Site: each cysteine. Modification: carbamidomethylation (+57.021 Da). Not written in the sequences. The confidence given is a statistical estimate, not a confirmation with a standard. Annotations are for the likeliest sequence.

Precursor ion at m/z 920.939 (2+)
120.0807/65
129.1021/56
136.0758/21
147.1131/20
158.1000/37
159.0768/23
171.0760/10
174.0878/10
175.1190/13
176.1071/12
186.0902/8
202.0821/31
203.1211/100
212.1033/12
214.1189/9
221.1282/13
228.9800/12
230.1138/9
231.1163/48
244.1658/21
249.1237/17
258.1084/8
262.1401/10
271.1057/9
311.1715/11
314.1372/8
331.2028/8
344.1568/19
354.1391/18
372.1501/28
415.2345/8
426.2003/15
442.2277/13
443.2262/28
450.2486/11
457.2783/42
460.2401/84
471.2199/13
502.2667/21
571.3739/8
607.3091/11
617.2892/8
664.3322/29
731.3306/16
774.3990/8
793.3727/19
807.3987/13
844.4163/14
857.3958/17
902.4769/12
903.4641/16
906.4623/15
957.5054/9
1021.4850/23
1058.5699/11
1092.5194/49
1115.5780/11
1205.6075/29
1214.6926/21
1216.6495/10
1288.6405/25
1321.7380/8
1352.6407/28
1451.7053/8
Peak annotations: 147.1131 = y1 +K, 262.1401 = y2 +D, 460.2401 = y4 +PT, 607.3091 = y5 +F, 664.3322 = y6 +G, 793.3727 = y7 +Q[+0.9840], 906.4623 = y8 +I, 1021.4850 = y9 +D, 1092.5194 = y10 +A, 1205.6075 = y11 +I, 1352.6407 = y12 +M[+15.9949], 1451.7053 = y13 +V, 202.0821 = b2 +NS, 129.1021 = y1-H2O, 442.2277 = y4-H2O, 1288.6405 = y12-CH4SO, 271.1057 = b3-H2O, 372.1501 = b4-H2O, 471.2199 = b5-H2O, 174.0878 = a2, 314.1372 = internal PTD, 120.0807 = immonium F
ID: NSSTVM[+15.9949]IADIQ[+0.9840]GFPTDK
Chance of being right: 99%
Modifications: oxidation on M6 and deamidation on Q11
Explained intensity: 44%
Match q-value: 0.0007
Precursor neutral mass: 1839.863 Da
Order not fixed by the main ion series: N1-S2, S3-T4, P14-T15

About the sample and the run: The sample: organism: Metallosphaera javensis; material: whole cells; treatment: none (host monoculture). Enzymatic digestion was performed using trypsin. Spectra were acquired by HCD fragmentation; the instrument was Orbitrap Exploris 480.